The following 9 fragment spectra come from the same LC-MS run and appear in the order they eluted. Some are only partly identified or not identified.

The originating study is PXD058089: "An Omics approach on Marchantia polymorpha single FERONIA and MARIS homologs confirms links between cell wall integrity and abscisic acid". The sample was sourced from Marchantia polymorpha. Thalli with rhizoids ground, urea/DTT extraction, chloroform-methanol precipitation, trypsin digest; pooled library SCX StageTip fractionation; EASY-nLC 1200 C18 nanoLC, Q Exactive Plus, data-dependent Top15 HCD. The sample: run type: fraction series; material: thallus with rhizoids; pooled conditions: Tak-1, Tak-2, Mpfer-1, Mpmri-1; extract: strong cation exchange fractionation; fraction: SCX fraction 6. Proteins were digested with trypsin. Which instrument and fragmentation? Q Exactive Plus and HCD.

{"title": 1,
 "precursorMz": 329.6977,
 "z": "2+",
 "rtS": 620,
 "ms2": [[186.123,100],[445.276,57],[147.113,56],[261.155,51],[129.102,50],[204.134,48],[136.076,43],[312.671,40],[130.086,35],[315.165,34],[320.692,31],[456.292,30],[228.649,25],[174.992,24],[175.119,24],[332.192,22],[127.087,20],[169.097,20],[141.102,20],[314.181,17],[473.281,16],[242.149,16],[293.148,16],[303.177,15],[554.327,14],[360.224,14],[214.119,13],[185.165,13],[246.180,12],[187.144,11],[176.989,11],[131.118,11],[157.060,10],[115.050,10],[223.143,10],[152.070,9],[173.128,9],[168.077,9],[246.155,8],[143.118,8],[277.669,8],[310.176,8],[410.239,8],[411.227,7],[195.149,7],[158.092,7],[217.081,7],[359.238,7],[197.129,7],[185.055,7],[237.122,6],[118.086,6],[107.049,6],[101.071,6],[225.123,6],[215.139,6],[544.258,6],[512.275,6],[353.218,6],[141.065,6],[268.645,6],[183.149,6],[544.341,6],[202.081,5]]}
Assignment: QGLVGGK
Reliability: 65%
Precursor neutral mass: 657.381 Da
Matched peaks: 186.123 is y2-H2O, 147.113 is y1, 261.155 is y3, 129.102 is y1-H2O, 204.134 is y2, 130.086 is y1-NH3, 320.692 is precursor-H2O²⁺, 360.224 is y4, 214.119 is int(VGG), 168.077 is b2-H2O, 158.092 is a2, 101.071 is a1

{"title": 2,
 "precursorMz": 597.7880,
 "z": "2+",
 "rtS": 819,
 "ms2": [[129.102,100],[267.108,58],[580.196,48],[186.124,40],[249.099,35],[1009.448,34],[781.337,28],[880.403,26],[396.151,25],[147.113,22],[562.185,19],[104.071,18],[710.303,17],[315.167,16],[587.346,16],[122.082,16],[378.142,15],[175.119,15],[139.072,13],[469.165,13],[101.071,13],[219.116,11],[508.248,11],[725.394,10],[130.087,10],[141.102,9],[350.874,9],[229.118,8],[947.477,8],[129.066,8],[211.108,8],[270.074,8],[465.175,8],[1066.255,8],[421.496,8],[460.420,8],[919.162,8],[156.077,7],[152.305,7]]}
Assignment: GKEVASDMTEK
Reliability: 98%
Chemical formula: C48H83N13O20S
Precursor mass error: +1.4 ppm
Species: Marchantia polymorpha
Precursor neutral mass: 1193.561 Da
Residues whose order the peaks leave open: G1-K2, S6-D7, M8-E10
Matched peaks: 129.102 is y1-H2O, 186.124 is b2, 1009.448 is y9, 781.337 is y7, 880.403 is y8, 147.113 is y1, 710.303 is y6, 315.167 is b3, 508.248 is y4, 130.087 is y1-NH3

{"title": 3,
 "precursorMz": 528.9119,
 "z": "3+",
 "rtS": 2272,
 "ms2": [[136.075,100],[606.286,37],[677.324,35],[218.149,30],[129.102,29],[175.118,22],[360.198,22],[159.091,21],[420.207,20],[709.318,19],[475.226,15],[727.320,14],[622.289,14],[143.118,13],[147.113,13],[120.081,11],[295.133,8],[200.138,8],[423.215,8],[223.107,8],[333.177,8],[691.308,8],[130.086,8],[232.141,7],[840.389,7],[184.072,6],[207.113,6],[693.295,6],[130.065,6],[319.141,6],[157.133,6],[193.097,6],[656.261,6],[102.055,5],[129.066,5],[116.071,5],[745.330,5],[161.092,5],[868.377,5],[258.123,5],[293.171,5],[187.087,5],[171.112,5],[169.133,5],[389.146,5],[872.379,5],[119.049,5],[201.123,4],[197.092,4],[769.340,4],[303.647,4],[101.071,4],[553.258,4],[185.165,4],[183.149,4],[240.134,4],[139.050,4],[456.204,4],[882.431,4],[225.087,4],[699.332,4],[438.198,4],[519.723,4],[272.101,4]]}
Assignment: EEKPSSSYAWSDAK
Reliability: 98%
Chemical formula: C69H101N17O26
Precursor mass error: +2.2 ppm
Species: Marchantia polymorpha
Precursor neutral mass: 1583.714 Da
Residues whose order the peaks leave open: E1-S7
Matched peaks: 136.075 is Imm-Y, 606.286 is y5, 677.324 is y6, 218.149 is y2, 129.102 is y1-H2O, 159.091 is Imm-W, 420.207 is y4, 727.320 is b7-H2O, 147.113 is y1, 295.133 is y5-NH3²⁺, 200.138 is y2-H2O, 333.177 is y3, 130.086 is y1-NH3, 840.389 is y7, 102.055 is a1, 745.330 is b7, 258.123 is int(AW), 389.146 is int(WSD), 201.123 is y2-NH3, 303.647 is y5²⁺, 553.258 is b5-H2O

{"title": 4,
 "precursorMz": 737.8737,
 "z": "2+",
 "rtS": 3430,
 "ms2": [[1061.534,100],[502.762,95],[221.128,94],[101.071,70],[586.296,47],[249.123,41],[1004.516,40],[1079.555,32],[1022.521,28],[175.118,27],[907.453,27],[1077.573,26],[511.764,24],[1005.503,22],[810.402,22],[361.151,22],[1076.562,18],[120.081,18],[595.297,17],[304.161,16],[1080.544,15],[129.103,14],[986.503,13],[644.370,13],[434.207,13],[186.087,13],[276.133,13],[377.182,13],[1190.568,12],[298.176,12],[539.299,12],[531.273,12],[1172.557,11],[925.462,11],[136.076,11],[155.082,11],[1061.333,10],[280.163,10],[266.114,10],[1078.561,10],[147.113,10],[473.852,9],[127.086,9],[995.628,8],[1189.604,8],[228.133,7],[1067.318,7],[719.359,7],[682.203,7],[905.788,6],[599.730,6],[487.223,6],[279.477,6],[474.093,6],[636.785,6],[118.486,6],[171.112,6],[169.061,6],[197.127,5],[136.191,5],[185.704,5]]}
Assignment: no peptide assigned
Precursor neutral mass: 1473.733 Da

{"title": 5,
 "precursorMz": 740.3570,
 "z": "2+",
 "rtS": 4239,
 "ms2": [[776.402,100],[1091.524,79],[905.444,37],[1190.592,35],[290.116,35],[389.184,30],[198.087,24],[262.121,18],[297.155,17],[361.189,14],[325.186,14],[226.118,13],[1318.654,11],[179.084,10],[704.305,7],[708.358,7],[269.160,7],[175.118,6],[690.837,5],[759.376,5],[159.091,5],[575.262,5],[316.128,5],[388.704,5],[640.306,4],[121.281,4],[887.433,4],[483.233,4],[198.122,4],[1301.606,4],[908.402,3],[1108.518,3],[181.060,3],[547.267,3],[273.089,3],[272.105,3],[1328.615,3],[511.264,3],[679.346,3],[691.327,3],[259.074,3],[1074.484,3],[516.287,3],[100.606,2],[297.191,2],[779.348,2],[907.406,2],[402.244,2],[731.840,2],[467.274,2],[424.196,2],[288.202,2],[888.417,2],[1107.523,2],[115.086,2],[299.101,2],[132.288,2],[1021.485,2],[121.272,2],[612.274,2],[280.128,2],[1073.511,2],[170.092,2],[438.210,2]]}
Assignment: no reliable match
Precursor neutral mass: 1478.699 Da

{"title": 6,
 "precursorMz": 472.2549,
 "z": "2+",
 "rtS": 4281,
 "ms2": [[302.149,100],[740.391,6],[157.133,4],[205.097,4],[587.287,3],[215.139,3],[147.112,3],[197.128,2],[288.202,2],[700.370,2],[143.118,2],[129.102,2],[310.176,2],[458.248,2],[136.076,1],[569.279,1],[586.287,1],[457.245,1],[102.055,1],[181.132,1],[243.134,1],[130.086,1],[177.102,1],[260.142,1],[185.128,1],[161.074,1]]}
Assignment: none found
Precursor neutral mass: 942.495 Da

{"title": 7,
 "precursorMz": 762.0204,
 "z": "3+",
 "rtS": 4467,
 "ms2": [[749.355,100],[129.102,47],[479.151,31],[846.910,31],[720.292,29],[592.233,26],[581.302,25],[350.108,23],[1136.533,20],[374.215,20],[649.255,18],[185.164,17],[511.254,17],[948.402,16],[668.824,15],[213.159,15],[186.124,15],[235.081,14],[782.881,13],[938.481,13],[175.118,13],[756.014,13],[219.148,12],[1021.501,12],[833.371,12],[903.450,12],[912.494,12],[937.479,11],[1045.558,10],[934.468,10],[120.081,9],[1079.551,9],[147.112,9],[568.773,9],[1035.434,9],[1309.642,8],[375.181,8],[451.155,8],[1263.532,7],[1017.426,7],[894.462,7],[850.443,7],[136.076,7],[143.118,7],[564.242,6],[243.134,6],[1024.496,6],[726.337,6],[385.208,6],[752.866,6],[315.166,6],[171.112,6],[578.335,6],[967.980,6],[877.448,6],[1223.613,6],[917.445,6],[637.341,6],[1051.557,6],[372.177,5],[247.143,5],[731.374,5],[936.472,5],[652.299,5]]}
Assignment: VFEKDEAVSMLESVDSNGDGR
Reliability: 50%
Precursor neutral mass: 2283.039 Da
Matched peaks: 720.292 is y7, 1136.533 is b10, 782.881 is b14²⁺, 175.118 is y1, 756.014 is precursor-H2O³⁺, 219.148 is a2, 833.371 is y16²⁺, 120.081 is Imm-F, 568.773 is b10²⁺, 1035.434 is y10, 1017.426 is y10-H2O, 247.143 is b2

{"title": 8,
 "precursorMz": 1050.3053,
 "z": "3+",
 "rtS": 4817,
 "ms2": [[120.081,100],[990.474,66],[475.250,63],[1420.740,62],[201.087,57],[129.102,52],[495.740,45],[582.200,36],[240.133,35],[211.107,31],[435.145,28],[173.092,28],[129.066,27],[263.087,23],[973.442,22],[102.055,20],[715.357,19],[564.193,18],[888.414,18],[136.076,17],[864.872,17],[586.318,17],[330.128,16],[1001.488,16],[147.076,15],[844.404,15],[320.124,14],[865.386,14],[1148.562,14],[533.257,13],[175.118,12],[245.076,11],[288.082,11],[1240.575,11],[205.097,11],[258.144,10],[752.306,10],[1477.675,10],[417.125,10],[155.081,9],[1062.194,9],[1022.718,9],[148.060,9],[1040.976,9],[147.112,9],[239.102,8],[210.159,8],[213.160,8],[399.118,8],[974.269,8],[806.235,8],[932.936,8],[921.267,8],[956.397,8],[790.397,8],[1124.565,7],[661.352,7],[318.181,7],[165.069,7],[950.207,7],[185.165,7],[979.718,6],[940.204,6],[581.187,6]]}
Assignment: unknown
Precursor neutral mass: 3147.894 Da

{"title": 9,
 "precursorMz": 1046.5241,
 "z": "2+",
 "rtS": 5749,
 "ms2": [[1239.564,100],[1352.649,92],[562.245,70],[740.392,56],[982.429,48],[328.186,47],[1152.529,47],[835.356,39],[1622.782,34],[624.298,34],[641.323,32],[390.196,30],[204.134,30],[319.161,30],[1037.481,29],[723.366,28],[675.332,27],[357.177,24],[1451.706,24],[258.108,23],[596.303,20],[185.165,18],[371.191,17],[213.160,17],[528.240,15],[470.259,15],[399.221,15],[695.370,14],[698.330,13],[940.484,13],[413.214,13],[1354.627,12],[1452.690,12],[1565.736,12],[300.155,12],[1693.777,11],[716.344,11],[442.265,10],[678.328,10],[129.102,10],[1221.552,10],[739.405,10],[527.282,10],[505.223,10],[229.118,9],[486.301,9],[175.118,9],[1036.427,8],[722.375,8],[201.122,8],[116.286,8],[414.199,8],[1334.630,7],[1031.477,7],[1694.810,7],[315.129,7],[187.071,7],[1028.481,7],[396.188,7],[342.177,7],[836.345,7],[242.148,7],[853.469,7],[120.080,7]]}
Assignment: not identified
Precursor neutral mass: 2091.034 Da